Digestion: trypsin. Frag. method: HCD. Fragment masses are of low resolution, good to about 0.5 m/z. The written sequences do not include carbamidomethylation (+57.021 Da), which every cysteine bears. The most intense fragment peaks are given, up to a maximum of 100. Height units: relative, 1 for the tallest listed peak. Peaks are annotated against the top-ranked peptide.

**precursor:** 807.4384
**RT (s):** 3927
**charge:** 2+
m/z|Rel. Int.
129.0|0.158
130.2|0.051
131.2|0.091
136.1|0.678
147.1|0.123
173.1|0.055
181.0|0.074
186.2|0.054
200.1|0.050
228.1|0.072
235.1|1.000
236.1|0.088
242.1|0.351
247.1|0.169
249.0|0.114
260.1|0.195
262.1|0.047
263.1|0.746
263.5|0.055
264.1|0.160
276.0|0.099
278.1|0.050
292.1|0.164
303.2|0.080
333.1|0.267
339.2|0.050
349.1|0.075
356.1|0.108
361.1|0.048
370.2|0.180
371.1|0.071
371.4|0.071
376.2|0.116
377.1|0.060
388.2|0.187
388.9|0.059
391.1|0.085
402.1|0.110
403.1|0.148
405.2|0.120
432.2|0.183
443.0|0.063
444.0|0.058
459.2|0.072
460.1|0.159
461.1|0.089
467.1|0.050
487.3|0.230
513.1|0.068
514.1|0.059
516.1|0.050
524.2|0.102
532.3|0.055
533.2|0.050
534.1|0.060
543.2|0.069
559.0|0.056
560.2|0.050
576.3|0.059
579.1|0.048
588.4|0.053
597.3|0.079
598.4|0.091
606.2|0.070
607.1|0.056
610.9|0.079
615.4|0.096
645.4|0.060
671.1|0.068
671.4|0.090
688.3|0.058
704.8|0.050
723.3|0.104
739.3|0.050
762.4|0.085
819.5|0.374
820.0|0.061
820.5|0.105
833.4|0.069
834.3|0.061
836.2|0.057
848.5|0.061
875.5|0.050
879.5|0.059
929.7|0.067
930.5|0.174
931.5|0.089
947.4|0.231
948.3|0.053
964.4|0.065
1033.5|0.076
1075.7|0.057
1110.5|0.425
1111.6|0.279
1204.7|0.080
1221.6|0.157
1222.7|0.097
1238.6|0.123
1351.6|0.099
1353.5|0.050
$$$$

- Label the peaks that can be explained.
  147.1 is y1+; 260.1 is y2+; 388.2 is y3+; 487.3 is y4+; 615.4 is y5+; 762.4 is y6+; 819.5 is y7+; 947.4 is y8+; 1110.5 is y9+; 1238.6 is y10+; 1351.6 is y11+; 263.1 is b2+; 376.2 is b3+; 129.0 is y1-H2O+; 242.1 is y2-H2O+; 370.2 is y3-H2O+; 597.3 is y5-H2O+; 598.4 is y5-NH3+; 930.5 is y8-NH3+; 1221.6 is y10-NH3+; 235.1 is a2+; 136.1 is immonium Y; 931.5 is y8-NH3+ iso1; 948.3 is y8+ iso1; 1111.6 is y9+ iso1; 1222.7 is y10-NH3+ iso1

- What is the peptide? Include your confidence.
  VYIQYQGFQVQLK (prob. 0.99)